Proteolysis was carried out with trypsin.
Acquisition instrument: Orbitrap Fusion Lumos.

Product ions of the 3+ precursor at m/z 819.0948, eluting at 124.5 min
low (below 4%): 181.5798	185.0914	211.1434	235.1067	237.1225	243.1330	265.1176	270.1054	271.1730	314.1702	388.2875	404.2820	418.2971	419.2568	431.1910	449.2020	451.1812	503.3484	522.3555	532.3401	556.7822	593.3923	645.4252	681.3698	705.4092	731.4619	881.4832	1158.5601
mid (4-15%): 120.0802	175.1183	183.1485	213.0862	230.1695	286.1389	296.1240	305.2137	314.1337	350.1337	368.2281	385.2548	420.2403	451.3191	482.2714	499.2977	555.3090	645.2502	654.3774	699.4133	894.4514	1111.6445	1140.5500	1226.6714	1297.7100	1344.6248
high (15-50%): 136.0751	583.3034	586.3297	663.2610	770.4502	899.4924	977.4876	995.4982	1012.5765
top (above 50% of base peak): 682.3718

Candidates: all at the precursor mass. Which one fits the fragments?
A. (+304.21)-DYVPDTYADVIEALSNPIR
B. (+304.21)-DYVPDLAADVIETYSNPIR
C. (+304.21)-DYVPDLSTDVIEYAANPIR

A, (+304.21)-DYVPDTYADVIEALSNPIR.

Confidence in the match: 99%
What each peak is: 136.0751: imm(Y), 175.1183: y(1), 183.1485: int. PI-CO, 185.0914: int. PD-CO, 211.1434: int. PI, 213.0862: int. PD, 235.1067: int. YA, 237.1225: int. TY-CO, 243.1330: int. IE, 265.1176: int. TY, 271.1730: y(2)-NH3, 286.1389: int. ADV, 296.1240: int. PDT-H2O, 305.2137: cleaved tag, 314.1337: int. PDT, 314.1702: int. IEA, 350.1337: int. YAD, 368.2281: y(3)-NH3, 385.2548: y(3), 420.2403: b(1), 449.2020: int. YADV, 451.1812: int. DTYA, 482.2714: y(4)-NH3, 499.2977: y(4), 555.3090: a(2), 583.3034: b(2), 586.3297: y(5), 654.3774: a(3), 663.2610: int. PDTYAD, 682.3718: b(3), 699.4133: y(6), 770.4502: y(7), 881.4832: y(8)-H2O, 894.4514: b(5), 899.4924: y(8), 977.4876: b(6)-H2O, 995.4982: b(6), 1012.5765: y(9), 1111.6445: y(10), 1140.5500: b(7)-H2O, 1158.5601: b(7), 1226.6714: y(11), 1297.7100: y(12), 1344.6248: b(9)